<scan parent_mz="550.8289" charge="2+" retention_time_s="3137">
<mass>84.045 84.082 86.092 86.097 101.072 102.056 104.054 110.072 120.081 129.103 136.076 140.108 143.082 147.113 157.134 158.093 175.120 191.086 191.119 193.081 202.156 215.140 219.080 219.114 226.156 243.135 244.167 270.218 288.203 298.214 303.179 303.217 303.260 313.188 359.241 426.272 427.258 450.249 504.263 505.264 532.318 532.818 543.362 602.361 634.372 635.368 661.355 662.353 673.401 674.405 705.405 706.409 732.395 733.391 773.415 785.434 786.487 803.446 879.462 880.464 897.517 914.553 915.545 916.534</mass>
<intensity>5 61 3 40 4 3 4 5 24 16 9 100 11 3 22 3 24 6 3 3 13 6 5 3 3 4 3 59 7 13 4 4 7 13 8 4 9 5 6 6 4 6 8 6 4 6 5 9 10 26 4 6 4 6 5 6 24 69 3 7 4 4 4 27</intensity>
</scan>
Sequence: K(prop)LEMK(prop)ALR 90%
PTMs: propionylation on K1 and propionylation on K5 | Formula: C49H89N13O13S | Calculated monoisotopic mass: 1099.6424 Da | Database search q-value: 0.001 | Taxon: Homo sapiens
Matched peaks:
mz,ion
84.045,immonium E-H2O
86.097,immonium L/I
102.056,immonium E
104.054,immonium M
157.134,a1
158.093,y1-NH3
175.120,y1
215.140,LE-CO internal
243.135,LE internal
270.218,a2
288.203,y2
298.214,b2
359.241,y3
427.258,b3
543.362,y4
674.405,y5
785.434,y6-H2O
803.446,y6
916.534,y7

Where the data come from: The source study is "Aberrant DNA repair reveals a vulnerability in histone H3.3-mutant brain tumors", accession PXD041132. The specimen is from Homo sapiens. Sample conditions: strain: U2OS; material: cells (histone gel bands from total extract). Digestion was done with trypsin. The fragmentation method was HCD, and the measurements were made on Q Exactive HF.